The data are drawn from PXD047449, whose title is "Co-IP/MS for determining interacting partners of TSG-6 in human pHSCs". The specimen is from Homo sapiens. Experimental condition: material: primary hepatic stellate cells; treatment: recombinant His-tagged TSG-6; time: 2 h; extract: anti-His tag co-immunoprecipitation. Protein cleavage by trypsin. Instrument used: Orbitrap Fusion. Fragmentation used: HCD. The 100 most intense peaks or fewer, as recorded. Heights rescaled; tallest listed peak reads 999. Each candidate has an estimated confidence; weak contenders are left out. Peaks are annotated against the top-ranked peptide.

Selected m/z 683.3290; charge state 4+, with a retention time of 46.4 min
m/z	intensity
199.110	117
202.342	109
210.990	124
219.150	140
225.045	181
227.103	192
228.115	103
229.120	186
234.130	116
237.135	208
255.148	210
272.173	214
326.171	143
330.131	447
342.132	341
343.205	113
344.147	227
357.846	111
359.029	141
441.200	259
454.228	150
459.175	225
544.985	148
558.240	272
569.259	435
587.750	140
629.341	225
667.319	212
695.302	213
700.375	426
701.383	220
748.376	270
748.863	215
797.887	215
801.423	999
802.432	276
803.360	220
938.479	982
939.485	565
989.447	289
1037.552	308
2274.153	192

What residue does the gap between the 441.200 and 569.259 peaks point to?
A residue mass of 128.059, that of glutamine (Q), matches the observed gap of 128.059.

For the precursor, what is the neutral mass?
Computed: 2729.287 Da. Method: (m/z − 1.00728) × 4.

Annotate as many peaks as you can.
272.173,y2
629.341,y5
700.375,y6
801.423,y7
938.479,y8
1037.552,y9
797.887,y14^2
342.132,b3
441.200,b4
569.259,b5
803.360,b7
989.447,b8
255.148,y2-NH3
199.110,PE-CO internal
227.103,PE internal
229.120,EV internal
237.135,VH internal
326.171,PEV internal
330.131,VDD internal
344.147,DVE internal
454.228,PEVQ internal
459.175,DDVE internal
701.383,y6+i
802.432,y7+i
939.485,y8+i

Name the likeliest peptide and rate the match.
{"DPEVQFSWFVDDVEVHTAQTQPR": "98%"}

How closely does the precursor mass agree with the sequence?
Compared with the calculated m/z (683.3253), the error amounts to +5.4 ppm.

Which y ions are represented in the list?
y2, y5, y6, y7, y8, y9 and y14.

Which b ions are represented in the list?
b3, b4, b5, b7 and b8.